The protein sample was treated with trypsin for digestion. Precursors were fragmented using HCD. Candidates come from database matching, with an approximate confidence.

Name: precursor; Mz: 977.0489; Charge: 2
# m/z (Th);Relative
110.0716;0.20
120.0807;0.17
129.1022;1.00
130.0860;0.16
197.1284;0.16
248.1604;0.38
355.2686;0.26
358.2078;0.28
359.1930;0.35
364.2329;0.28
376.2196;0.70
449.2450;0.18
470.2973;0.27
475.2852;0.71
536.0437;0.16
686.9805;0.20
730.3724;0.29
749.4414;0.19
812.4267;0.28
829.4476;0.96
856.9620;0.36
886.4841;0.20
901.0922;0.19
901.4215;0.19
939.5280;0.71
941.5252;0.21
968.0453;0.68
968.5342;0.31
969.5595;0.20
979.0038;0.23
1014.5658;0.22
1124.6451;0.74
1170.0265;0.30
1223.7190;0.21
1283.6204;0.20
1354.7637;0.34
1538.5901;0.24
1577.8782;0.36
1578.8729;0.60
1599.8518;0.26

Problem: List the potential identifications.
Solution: KLIDEMVGKGFFLVQTK (prob. 99%)

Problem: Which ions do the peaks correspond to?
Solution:
248.1604 → y2
376.2196 → y3
475.2852 → y4
939.5280 → y8
1124.6451 → y10
1223.7190 → y11
1354.7637 → y12
355.2686 → b3
470.2973 → b4
730.3724 → b6
829.4476 → b7
1014.5658 → b9
1577.8782 → b14
129.1022 → y1-H2O
130.0860 → y1-NH3
358.2078 → y3-H2O
359.1930 → y3-NH3
812.4267 → b7-NH3
968.0453 → p-H2O^2
968.5342 → p-NH3^2
120.0807 → imm(F)
1578.8729 → b14 M+1

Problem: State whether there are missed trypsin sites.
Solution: Missed sites: 2, after K1 and K9.